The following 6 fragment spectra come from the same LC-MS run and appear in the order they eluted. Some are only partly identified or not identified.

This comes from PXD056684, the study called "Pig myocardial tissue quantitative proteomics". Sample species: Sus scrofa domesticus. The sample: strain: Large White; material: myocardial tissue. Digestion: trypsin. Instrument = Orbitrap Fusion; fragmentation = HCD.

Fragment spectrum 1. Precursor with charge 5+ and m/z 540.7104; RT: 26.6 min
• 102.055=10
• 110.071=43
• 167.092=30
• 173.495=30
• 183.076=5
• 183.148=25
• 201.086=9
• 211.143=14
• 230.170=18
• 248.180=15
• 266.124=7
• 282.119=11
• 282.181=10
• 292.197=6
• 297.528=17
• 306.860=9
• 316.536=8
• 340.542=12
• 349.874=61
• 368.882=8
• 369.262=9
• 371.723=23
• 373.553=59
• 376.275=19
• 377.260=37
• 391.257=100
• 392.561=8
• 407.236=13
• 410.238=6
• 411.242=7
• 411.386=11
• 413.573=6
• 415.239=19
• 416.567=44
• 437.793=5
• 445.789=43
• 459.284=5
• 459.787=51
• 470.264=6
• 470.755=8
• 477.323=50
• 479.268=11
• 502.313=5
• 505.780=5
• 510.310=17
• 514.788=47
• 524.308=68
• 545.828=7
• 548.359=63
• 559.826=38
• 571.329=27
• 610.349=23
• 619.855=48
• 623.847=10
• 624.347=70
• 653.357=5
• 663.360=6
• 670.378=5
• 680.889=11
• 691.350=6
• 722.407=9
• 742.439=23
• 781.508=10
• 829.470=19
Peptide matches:
#1 (+229.16)-K(+229.16)GHHEAELTPLAQSH(+57.02)ATK(+229.16) [0.90]
PTMs: a TMT 6/10/11-plex tag on the N-terminus, a TMT 6/10/11-plex tag on K1, carbamidomethylation on H15 and a TMT 6/10/11-plex tag on K18
Precursor error: +1.2 ppm
Bond coverage: 15 of 17
Precursor neutral mass: 2698.516 Da
Interpreted peaks:
• 102.055=10 "immonium E"
• 110.071=43 "immonium H"
• 167.092=30 "unassigned"
• 173.495=30 "unassigned"
• 183.076=5 "EA-H2O internal"
• 183.148=25 "PL-CO internal"
• 201.086=9 "EA internal"
• 211.143=14 "PL internal"
• 230.170=18 "whole tag"
• 248.180=15 "unassigned"
• 266.124=7 "H(+57.02)A internal"
• 282.119=11 "SH(+57.02) internal"
• 282.181=10 "PLA internal"
• 292.197=6 "unassigned"
• 297.528=17 "unassigned"
• 306.860=9 "b4³⁺"
• 316.536=8 "unassigned"
• 340.542=12 "unassigned"
• 349.874=61 "b5³⁺"
• 368.882=8 "unassigned"
• 369.262=9 "unassigned"
• 371.723=23 "y4²⁺"
• 373.553=59 "b6³⁺"
• 376.275=19 "y1"
• 377.260=37 "unassigned"
• 391.257=100 "b3²⁺"
• 392.561=8 "unassigned"
• 407.236=13 "unassigned"
• 410.238=6 "PLAQ internal"
• 411.242=7 "unassigned"
• 411.386=11 "unassigned"
• 413.573=6 "y9³⁺"
• 415.239=19 "y5²⁺"
• 416.567=44 "b7³⁺"
• 437.793=5 "unassigned"
• 445.789=43 "unassigned"
• 459.284=5 "unassigned"
• 459.787=51 "b4²⁺"
• 470.264=6 "y6-H2O²⁺"
• 470.755=8 "y6-NH3²⁺"
• 477.323=50 "y2"
• 479.268=11 "y6²⁺"
• 502.313=5 "unassigned"
• 505.780=5 "y7-H2O²⁺"
• 510.310=17 "unassigned"
• 514.788=47 "y7²⁺"
• 524.308=68 "b5²⁺"
• 545.828=7 "unassigned"
• 548.359=63 "y3"
• 559.826=38 "b6²⁺"
• 571.329=27 "y8²⁺"
• 610.349=23 "unassigned"
• 619.855=48 "y9²⁺"
• 623.847=10 "unassigned"
• 624.347=70 "b7²⁺"
• 653.357=5 "unassigned"
• 663.360=6 "unassigned"
• 670.378=5 "y10²⁺"
• 680.889=11 "b8²⁺"
• 691.350=6 "PLAQSH(+57.02) internal"
• 722.407=9 "b9-H2O²⁺"
• 742.439=23 "y4"
• 781.508=10 "b3"
• 829.470=19 "y5"

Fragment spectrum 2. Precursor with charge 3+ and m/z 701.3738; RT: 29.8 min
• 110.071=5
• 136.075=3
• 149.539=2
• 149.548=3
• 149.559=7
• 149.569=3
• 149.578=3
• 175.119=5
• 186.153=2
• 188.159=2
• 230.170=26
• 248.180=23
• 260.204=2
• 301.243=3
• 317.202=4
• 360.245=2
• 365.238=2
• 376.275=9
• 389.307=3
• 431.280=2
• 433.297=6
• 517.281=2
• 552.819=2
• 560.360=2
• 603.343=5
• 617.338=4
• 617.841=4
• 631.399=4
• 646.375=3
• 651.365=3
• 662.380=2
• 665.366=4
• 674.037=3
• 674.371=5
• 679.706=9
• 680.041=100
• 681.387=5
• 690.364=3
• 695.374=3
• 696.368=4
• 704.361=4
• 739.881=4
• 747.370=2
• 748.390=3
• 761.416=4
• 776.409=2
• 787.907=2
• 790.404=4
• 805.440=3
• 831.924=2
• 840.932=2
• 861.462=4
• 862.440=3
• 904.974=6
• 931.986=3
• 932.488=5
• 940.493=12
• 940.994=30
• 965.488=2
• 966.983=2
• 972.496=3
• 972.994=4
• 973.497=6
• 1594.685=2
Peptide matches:
#1 (+229.16)-SAESEK(+229.16)EM(+57.02)ATM(+15.99)K(+229.16) [0.20]
#2 (+229.16)-SAESE(+57.02)K(+229.16)EMATM(+15.99)K(+229.16) [0.10]
#3 (+229.16)-SAESEK(+229.16)E(+57.02)MATM(+15.99)K(+229.16) [0.10]
Positional isomers that this scan does not fully resolve.
Precursor neutral mass: 2101.100 Da
Interpreted peaks (best match):
• 110.071=5 "unassigned"
• 136.075=3 "unassigned"
• 149.539=2 "unassigned"
• 149.548=3 "unassigned"
• 149.559=7 "unassigned"
• 149.569=3 "unassigned"
• 149.578=3 "unassigned"
• 175.119=5 "unassigned"
• 186.153=2 "unassigned"
• 188.159=2 "unassigned"
• 230.170=26 "whole tag"
• 248.180=23 "unassigned"
• 260.204=2 "unassigned"
• 301.243=3 "unassigned"
• 317.202=4 "b1"
• 360.245=2 "a2"
• 365.238=2 "unassigned"
• 376.275=9 "y1"
• 389.307=3 "unassigned"
• 431.280=2 "unassigned"
• 433.297=6 "unassigned"
• 517.281=2 "b3"
• 552.819=2 "unassigned"
• 560.360=2 "y3-CH4SO"
• 603.343=5 "unassigned"
• 617.338=4 "unassigned"
• 617.841=4 "unassigned"
• 631.399=4 "y4-CH4SO"
• 646.375=3 "unassigned"
• 651.365=3 "unassigned"
• 662.380=2 "unassigned"
• 665.366=4 "unassigned"
• 674.037=3 "unassigned"
• 674.371=5 "unassigned"
• 679.706=9 "unassigned"
• 680.041=100 "precursor-CH4SO³⁺"
• 681.387=5 "unassigned"
• 690.364=3 "unassigned"
• 695.374=3 "precursor-H2O³⁺"
• 696.368=4 "unassigned"
• 704.361=4 "b8²⁺"
• 739.881=4 "b9²⁺"
• 747.370=2 "unassigned"
• 748.390=3 "unassigned"
• 761.416=4 "unassigned"
• 776.409=2 "unassigned"
• 787.907=2 "unassigned"
• 790.404=4 "b10²⁺"
• 805.440=3 "unassigned"
• 831.924=2 "unassigned"
• 840.932=2 "unassigned"
• 861.462=4 "unassigned"
• 862.440=3 "unassigned"
• 904.974=6 "unassigned"
• 931.986=3 "unassigned"
• 932.488=5 "unassigned"
• 940.493=12 "unassigned"
• 940.994=30 "unassigned"
• 965.488=2 "unassigned"
• 966.983=2 "unassigned"
• 972.496=3 "unassigned"
• 972.994=4 "unassigned"
• 973.497=6 "unassigned"
• 1594.685=2 "unassigned"

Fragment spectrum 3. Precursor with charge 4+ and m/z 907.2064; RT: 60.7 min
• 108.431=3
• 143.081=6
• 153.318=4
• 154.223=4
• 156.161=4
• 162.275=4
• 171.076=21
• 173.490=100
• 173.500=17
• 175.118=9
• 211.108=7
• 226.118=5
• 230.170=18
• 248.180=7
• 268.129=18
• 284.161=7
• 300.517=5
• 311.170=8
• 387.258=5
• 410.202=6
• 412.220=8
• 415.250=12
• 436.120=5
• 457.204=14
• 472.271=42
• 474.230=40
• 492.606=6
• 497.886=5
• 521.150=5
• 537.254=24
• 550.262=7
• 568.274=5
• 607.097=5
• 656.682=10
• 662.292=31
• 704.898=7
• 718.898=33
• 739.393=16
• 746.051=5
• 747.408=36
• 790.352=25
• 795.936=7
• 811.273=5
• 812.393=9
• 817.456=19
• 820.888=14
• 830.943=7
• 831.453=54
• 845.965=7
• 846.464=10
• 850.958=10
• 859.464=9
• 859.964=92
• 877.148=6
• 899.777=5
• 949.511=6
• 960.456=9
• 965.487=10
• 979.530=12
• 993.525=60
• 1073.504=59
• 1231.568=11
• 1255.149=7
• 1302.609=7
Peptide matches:
#1 (+229.16)-GGAGPP(+15.99)GPEGGK(+229.16)GPAGP(+15.99)PGP(+15.99)PGAAGTP(+15.99)GLQGMP(+15.99)GER [0.25]
#2 (+229.16)-GGAGP(+15.99)PGPEGGK(+229.16)GPAGPP(+15.99)GP(+15.99)PGAAGTP(+15.99)GLQGMP(+15.99)GER [0.25]
#3 (+229.16)-GGAGP(+15.99)PGPEGGK(+229.16)GPAGP(+15.99)PGPP(+15.99)GAAGTP(+15.99)GLQGMP(+15.99)GER [0.25]
Positional isomers that this scan does not fully resolve.
Precursor neutral mass: 3624.796 Da
Interpreted peaks (best match):
• 108.431=3 "unassigned"
• 143.081=6 "AA internal"
• 153.318=4 "unassigned"
• 154.223=4 "unassigned"
• 156.161=4 "unassigned"
• 162.275=4 "unassigned"
• 171.076=21 "P(+15.99)G internal"
• 173.490=100 "unassigned"
• 173.500=17 "unassigned"
• 175.118=9 "y1"
• 211.108=7 "PP(+15.99) internal"
• 226.118=5 "AGP internal"
• 230.170=18 "whole tag"
• 248.180=7 "unassigned"
• 268.129=18 "GPP(+15.99) internal"
• 284.161=7 "P(+15.99)GL internal"
• 300.517=5 "unassigned"
• 311.170=8 "unassigned"
• 387.258=5 "a3"
• 410.202=6 "P(+15.99)PGAA internal"
• 412.220=8 "P(+15.99)GLQ internal"
• 415.250=12 "b3"
• 436.120=5 "unassigned"
• 457.204=14 "y4-NH3"
• 472.271=42 "b4"
• 474.230=40 "y4"
• 492.606=6 "unassigned"
• 497.886=5 "unassigned"
• 521.150=5 "unassigned"
• 537.254=24 "y10²⁺"
• 550.262=7 "unassigned"
• 568.274=5 "unassigned"
• 607.097=5 "unassigned"
• 656.682=10 "unassigned"
• 662.292=31 "y6"
• 704.898=7 "unassigned"
• 718.898=33 "b12²⁺"
• 739.393=16 "b7"
• 746.051=5 "unassigned"
• 747.408=36 "b13²⁺"
• 790.352=25 "y7"
• 795.936=7 "b14²⁺"
• 811.273=5 "unassigned"
• 812.393=9 "unassigned"
• 817.456=19 "unassigned"
• 820.888=14 "y17²⁺"
• 830.943=7 "unassigned"
• 831.453=54 "b15²⁺"
• 845.965=7 "unassigned"
• 846.464=10 "unassigned"
• 850.958=10 "b16-H2O²⁺"
• 859.464=9 "unassigned"
• 859.964=92 "b16²⁺"
• 877.148=6 "unassigned"
• 899.777=5 "unassigned"
• 949.511=6 "unassigned"
• 960.456=9 "y9"
• 965.487=10 "b9"
• 979.530=12 "unassigned"
• 993.525=60 "b19²⁺"
• 1073.504=59 "y10"
• 1231.568=11 "y12"
• 1255.149=7 "unassigned"
• 1302.609=7 "y13"

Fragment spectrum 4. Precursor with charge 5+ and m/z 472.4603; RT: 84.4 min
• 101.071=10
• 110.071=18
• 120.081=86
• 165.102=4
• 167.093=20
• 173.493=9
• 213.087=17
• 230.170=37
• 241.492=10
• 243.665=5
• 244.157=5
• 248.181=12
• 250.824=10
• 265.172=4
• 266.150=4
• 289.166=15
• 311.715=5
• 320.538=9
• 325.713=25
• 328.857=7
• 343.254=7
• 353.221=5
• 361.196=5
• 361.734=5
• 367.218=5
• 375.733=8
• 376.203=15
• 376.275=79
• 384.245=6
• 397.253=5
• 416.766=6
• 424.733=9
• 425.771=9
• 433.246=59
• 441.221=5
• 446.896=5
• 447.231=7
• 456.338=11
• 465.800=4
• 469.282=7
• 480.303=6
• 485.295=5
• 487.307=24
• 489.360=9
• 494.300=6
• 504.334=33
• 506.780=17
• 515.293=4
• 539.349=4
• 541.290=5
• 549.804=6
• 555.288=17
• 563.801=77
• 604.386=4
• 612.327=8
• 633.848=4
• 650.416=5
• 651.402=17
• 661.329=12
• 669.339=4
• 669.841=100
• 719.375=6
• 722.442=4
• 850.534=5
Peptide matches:
#1 (+229.16)-RLGH(+57.02)DFNPDVQAAFQK(+229.16) [0.70]
Precursor neutral mass: 2357.265 Da
Interpreted peaks:
• 101.071=10 "immonium Q"
• 110.071=18 "immonium H"
• 120.081=86 "immonium F"
• 165.102=4 "unassigned"
• 167.093=20 "unassigned"
• 173.493=9 "unassigned"
• 213.087=17 "PD internal"
• 230.170=37 "whole tag"
• 241.492=10 "unassigned"
• 243.665=5 "unassigned"
• 244.157=5 "y2-NH3²⁺"
• 248.181=12 "unassigned"
• 250.824=10 "b4³⁺"
• 265.172=4 "unassigned"
• 266.150=4 "unassigned"
• 289.166=15 "b5³⁺"
• 311.715=5 "unassigned"
• 320.538=9 "unassigned"
• 325.713=25 "unassigned"
• 328.857=7 "unassigned"
• 343.254=7 "unassigned"
• 353.221=5 "unassigned"
• 361.196=5 "unassigned"
• 361.734=5 "unassigned"
• 367.218=5 "b4-NH3²⁺"
• 375.733=8 "b4²⁺"
• 376.203=15 "b7³⁺"
• 376.275=79 "y1"
• 384.245=6 "unassigned"
• 397.253=5 "unassigned"
• 416.766=6 "unassigned"
• 424.733=9 "b5-NH3²⁺"
• 425.771=9 "unassigned"
• 433.246=59 "b5²⁺"
• 441.221=5 "unassigned"
• 446.896=5 "b9³⁺"
• 447.231=7 "b9³⁺+i"
• 456.338=11 "unassigned"
• 465.800=4 "unassigned"
• 469.282=7 "unassigned"
• 480.303=6 "unassigned"
• 485.295=5 "unassigned"
• 487.307=24 "y2-NH3"
• 489.360=9 "unassigned"
• 494.300=6 "unassigned"
• 504.334=33 "y2"
• 506.780=17 "b6²⁺"
• 515.293=4 "unassigned"
• 539.349=4 "b3-NH3"
• 541.290=5 "unassigned"
• 549.804=6 "unassigned"
• 555.288=17 "b7-NH3²⁺"
• 563.801=77 "b7²⁺"
• 604.386=4 "unassigned"
• 612.327=8 "b8²⁺"
• 633.848=4 "unassigned"
• 650.416=5 "unassigned"
• 651.402=17 "y3"
• 661.329=12 "b9-NH3²⁺"
• 669.339=4 "unassigned"
• 669.841=100 "b9²⁺"
• 719.375=6 "b10²⁺"
• 722.442=4 "y4"
• 850.534=5 "unassigned"

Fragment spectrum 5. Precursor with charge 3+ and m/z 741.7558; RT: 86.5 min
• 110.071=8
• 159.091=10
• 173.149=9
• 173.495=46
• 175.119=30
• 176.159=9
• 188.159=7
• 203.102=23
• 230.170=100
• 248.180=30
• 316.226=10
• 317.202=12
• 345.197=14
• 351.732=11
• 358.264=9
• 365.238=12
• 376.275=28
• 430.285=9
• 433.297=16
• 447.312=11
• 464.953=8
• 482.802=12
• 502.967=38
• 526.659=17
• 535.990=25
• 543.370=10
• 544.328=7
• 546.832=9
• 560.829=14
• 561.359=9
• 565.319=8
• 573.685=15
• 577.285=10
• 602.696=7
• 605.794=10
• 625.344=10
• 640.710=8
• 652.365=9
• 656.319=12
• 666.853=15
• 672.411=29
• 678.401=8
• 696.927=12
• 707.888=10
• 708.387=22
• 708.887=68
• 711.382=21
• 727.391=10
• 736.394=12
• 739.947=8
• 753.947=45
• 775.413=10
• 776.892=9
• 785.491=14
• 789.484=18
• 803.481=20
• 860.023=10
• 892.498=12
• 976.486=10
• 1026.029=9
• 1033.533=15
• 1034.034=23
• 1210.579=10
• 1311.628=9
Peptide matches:
#1 (+229.16)-K(+229.16)GSNFQWN(+0.98)QLQGK(+229.16) [0.60]
#2 (+229.16)-K(+229.16)GSNFQWNQ(+0.98)LQGK(+229.16) [0.10]
Positional isomers that this scan does not fully resolve.
Precursor neutral mass: 2222.246 Da
Interpreted peaks (best match):
• 110.071=8 "unassigned"
• 159.091=10 "immonium W"
• 173.149=9 "unassigned"
• 173.495=46 "unassigned"
• 175.119=30 "unassigned"
• 176.159=9 "unassigned"
• 188.159=7 "unassigned"
• 203.102=23 "unassigned"
• 230.170=100 "whole tag"
• 248.180=30 "unassigned"
• 316.226=10 "unassigned"
• 317.202=12 "unassigned"
• 345.197=14 "unassigned"
• 351.732=11 "unassigned"
• 358.264=9 "y1-H2O"
• 365.238=12 "unassigned"
• 376.275=28 "y1"
• 430.285=9 "unassigned"
• 433.297=16 "y2"
• 447.312=11 "unassigned"
• 464.953=8 "unassigned"
• 482.802=12 "unassigned"
• 502.967=38 "unassigned"
• 526.659=17 "unassigned"
• 535.990=25 "unassigned"
• 543.370=10 "unassigned"
• 544.328=7 "y3-NH3"
• 546.832=9 "unassigned"
• 560.829=14 "b6²⁺"
• 561.359=9 "y3"
• 565.319=8 "unassigned"
• 573.685=15 "unassigned"
• 577.285=10 "unassigned"
• 602.696=7 "unassigned"
• 605.794=10 "unassigned"
• 625.344=10 "unassigned"
• 640.710=8 "unassigned"
• 652.365=9 "unassigned"
• 656.319=12 "unassigned"
• 666.853=15 "unassigned"
• 672.411=29 "unassigned"
• 678.401=8 "unassigned"
• 696.927=12 "unassigned"
• 707.888=10 "unassigned"
• 708.387=22 "unassigned"
• 708.887=68 "unassigned"
• 711.382=21 "b8²⁺"
• 727.391=10 "unassigned"
• 736.394=12 "unassigned"
• 739.947=8 "unassigned"
• 753.947=45 "unassigned"
• 775.413=10 "b9²⁺"
• 776.892=9 "unassigned"
• 785.491=14 "unassigned"
• 789.484=18 "unassigned"
• 803.481=20 "unassigned"
• 860.023=10 "unassigned"
• 892.498=12 "unassigned"
• 976.486=10 "unassigned"
• 1026.029=9 "unassigned"
• 1033.533=15 "unassigned"
• 1034.034=23 "unassigned"
• 1210.579=10 "unassigned"
• 1311.628=9 "unassigned"

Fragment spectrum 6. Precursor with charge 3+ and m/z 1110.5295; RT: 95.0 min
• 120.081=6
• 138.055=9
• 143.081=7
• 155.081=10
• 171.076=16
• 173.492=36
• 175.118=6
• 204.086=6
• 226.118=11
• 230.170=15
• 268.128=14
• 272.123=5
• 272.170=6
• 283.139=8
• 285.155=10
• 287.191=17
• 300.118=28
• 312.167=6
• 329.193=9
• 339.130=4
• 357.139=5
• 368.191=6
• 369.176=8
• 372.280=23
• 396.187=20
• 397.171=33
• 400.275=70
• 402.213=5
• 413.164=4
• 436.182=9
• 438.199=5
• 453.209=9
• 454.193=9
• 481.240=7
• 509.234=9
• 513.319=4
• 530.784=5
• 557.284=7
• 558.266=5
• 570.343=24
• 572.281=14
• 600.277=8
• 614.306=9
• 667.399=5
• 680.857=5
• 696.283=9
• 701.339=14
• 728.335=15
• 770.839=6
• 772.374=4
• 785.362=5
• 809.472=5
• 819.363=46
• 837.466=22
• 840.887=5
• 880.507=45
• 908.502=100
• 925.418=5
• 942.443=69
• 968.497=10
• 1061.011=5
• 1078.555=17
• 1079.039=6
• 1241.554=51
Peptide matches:
#1 (+229.16)-GLP(+15.99)GPP(+15.99)GAP(+15.99)GPQGFQGPP(+15.99)GEP(+15.99)GEP(+15.99)GASGPMGPR [0.70]
Precursor neutral mass: 3328.567 Da
Interpreted peaks:
• 120.081=6 "immonium F"
• 138.055=9 "unassigned"
• 143.081=7 "P(+15.99)G-CO internal"
• 155.081=10 "GP internal"
• 171.076=16 "P(+15.99)G internal"
• 173.492=36 "unassigned"
• 175.118=6 "y1"
• 204.086=6 "unassigned"
• 226.118=11 "PQ internal"
• 230.170=15 "whole tag"
• 268.128=14 "P(+15.99)GP internal"
• 272.123=5 "unassigned"
• 272.170=6 "y2"
• 283.139=8 "GPQ internal"
• 285.155=10 "unassigned"
• 287.191=17 "b1"
• 300.118=28 "P(+15.99)GE internal"
• 312.167=6 "y3-NH3"
• 329.193=9 "y3"
• 339.130=4 "unassigned"
• 357.139=5 "GEP(+15.99)G internal"
• 368.191=6 "unassigned"
• 369.176=8 "unassigned"
• 372.280=23 "a2"
• 396.187=20 "P(+15.99)GPQ internal"
• 397.171=33 "PP(+15.99)GE internal"
• 400.275=70 "b2"
• 402.213=5 "unassigned"
• 413.164=4 "P(+15.99)GEP(+15.99) internal"
• 436.182=9 "unassigned"
• 438.199=5 "P(+15.99)GPP(+15.99)G internal"
• 453.209=9 "P(+15.99)GPQG internal"
• 454.193=9 "unassigned"
• 481.240=7 "unassigned"
• 509.234=9 "P(+15.99)GPP(+15.99)GA internal"
• 513.319=4 "b3"
• 530.784=5 "unassigned"
• 557.284=7 "y5"
• 558.266=5 "PQGFQ internal"
• 570.343=24 "b4"
• 572.281=14 "unassigned"
• 600.277=8 "P(+15.99)GPQGF internal"
• 614.306=9 "y6"
• 667.399=5 "b5"
• 680.857=5 "unassigned"
• 696.283=9 "unassigned"
• 701.339=14 "y7"
• 728.335=15 "unassigned"
• 770.839=6 "y16²⁺"
• 772.374=4 "y8"
• 785.362=5 "unassigned"
• 809.472=5 "a7"
• 819.363=46 "y17²⁺"
• 837.466=22 "b7"
• 840.887=5 "unassigned"
• 880.507=45 "a8"
• 908.502=100 "b8"
• 925.418=5 "y10-NH3"
• 942.443=69 "y10"
• 968.497=10 "unassigned"
• 1061.011=5 "unassigned"
• 1078.555=17 "unassigned"
• 1079.039=6 "unassigned"
• 1241.554=51 "y13"